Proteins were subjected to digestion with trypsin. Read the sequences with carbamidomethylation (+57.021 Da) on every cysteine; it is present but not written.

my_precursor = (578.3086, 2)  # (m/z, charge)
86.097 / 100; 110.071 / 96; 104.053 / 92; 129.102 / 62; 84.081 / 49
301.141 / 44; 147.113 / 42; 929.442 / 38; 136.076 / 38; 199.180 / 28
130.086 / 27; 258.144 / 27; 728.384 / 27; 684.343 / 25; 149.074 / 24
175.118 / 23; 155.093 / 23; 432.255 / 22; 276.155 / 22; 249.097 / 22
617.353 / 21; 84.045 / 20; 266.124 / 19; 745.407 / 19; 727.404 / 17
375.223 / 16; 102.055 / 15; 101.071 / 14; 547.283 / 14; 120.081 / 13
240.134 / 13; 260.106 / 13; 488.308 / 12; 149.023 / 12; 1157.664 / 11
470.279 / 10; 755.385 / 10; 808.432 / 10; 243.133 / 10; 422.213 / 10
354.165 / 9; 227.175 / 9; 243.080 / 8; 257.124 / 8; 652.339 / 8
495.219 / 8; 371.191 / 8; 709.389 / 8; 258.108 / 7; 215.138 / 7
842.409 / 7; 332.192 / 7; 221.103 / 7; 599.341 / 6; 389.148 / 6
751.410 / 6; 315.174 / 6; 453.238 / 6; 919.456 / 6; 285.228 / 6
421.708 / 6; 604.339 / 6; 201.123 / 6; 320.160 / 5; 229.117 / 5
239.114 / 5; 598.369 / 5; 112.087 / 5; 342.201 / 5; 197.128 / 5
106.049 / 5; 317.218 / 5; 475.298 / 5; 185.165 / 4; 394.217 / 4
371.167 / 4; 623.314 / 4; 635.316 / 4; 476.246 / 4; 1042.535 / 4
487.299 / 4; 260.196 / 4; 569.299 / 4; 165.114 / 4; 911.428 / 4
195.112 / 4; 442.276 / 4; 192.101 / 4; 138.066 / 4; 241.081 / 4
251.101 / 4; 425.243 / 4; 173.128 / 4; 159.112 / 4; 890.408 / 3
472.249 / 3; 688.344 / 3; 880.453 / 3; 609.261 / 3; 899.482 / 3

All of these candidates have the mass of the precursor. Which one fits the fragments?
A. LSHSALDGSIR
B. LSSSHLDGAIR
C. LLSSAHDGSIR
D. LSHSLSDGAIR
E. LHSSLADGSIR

LLSSAHDGSIR (C).

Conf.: 0.99
Assigned peaks: {"y1": 175.118, "y4": 432.255, "y5": 547.283, "y6": 684.343, "y7": 755.385, "y8": 842.409, "y8++": 421.708, "y9": 929.442, "y10": 1042.535, "b2": 227.175, "y9-H2O": 911.428, "a2": 199.180, "prec-H2O++": 569.299, "internal-GSI-H2O": 240.134, "internal-GSI": 258.144, "imm L/I": 86.097, "imm H": 110.071, "imm R-NH3": 112.087}